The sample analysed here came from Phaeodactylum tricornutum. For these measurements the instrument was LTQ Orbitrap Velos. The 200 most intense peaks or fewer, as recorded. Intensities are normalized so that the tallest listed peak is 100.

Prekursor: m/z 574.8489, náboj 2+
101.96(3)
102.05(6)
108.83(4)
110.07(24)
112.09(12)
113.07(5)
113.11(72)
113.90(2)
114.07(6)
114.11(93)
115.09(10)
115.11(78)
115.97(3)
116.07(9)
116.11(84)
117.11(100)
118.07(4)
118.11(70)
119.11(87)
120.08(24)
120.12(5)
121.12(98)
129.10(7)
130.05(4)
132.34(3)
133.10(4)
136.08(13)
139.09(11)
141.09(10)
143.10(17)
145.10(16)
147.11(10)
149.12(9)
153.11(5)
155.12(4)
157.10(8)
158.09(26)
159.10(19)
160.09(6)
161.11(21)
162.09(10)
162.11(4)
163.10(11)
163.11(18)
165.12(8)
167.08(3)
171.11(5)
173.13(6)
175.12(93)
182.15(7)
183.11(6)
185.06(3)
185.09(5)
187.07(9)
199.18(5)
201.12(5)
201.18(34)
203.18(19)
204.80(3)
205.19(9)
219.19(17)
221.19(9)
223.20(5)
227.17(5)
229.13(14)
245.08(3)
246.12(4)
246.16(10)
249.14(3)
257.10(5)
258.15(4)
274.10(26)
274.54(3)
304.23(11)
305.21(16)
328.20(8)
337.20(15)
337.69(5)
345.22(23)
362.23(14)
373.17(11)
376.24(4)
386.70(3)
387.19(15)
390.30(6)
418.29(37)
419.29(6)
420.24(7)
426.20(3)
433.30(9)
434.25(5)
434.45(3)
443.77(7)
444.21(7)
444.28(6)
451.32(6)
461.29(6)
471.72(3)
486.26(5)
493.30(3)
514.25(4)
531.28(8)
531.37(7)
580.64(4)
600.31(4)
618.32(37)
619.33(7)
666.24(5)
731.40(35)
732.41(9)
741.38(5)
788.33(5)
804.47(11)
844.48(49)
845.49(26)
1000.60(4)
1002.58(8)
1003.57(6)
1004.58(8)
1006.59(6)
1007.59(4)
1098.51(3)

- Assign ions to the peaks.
  - 175.12: y1 +R
- 246.16: y2 +A
- 345.22: y3 +V
- 531.28: y5 +GE
- 618.32: y6 +S
- 731.40: y7 +I
- 418.29: b1 +[+304.2054]-I
- 804.47: b5
- 158.09: y1-NH3
- 229.13: y2-NH3
- 328.20: y3-NH3
- 600.31: y6-H2O
- 390.30: a1
- 258.15: internal ISG
- 274.10: internal SGE
- 373.17: internal SGEV
- 387.19: internal ISGE
- 102.05: immonium E
- 112.09: immonium R-NH3
- 305.21: intact tag
- 113.11: reporter
- 114.11: reporter
- 115.11: reporter
- 116.11: reporter
- 117.11: reporter
- 118.11: reporter
- 119.11: reporter
- 120.12: reporter
- 121.12: reporter
- 419.29: b1 isotope
- 619.33: y6 isotope
- 732.41: y7 isotope

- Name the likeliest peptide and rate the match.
  [+304.2054]-IISGEVAR (almost certain, 99%)

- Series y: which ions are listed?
  y1, y2, y3, y5, y6 and y7.

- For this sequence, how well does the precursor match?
  The theoretical m/z is 574.8507, which gives an error of -3.1 ppm.

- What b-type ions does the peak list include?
  b1 and b5.

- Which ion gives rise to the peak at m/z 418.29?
  Assignment for m/z 418.29: b1, i.e. the first residue (I), charge 1+.